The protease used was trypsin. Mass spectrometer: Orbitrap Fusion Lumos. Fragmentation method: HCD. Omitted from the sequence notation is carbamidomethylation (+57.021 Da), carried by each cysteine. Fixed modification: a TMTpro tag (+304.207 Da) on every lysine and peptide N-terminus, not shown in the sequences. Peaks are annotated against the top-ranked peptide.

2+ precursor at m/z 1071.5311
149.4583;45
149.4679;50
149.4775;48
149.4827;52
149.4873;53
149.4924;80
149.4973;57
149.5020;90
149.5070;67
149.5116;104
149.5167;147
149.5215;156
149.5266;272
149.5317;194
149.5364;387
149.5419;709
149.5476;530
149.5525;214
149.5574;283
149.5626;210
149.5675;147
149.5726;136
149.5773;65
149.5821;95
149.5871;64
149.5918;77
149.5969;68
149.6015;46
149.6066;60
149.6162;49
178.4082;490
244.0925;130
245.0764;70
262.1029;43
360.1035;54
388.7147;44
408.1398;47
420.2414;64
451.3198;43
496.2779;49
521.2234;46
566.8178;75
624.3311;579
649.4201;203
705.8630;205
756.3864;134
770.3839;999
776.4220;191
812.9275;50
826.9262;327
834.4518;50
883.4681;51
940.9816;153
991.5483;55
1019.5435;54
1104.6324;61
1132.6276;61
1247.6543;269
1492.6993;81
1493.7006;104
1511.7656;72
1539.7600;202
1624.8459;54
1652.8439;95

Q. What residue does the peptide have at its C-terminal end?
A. D, aspartate.

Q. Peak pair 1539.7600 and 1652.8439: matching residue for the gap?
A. The peaks are 113.0839 apart, matching leucine or isoleucine (L/I) with residue mass 113.0841.

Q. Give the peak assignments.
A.
| m/z | ion |
|---|---|
| 262.1029 | y2 |
| 776.4220 | b4 |
| 1019.5435 | b7 |
| 1132.6276 | b8 |
| 566.8178 | b8^2 |
| 1247.6543 | b9 |
| 624.3311 | b9^2 |
| 705.8630 | b10^2 |
| 1539.7600 | b11 |
| 770.3839 | b11^2 |
| 1652.8439 | b12 |
| 826.9262 | b12^2 |
| 883.4681 | b13^2 |
| 940.9816 | b14^2 |
| 244.0925 | y2-H2O |
| 245.0764 | y2-NH3 |
| 360.1035 | y3-NH3 |
| 991.5483 | a7 |
| 1104.6324 | a8 |
| 1511.7656 | a11 |
| 1624.8459 | a12 |
| 408.1398 | int DYE |
| 521.2234 | int IDYE |

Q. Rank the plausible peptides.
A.
* RAEDGSVIDYELIDQD (prob. 0.99)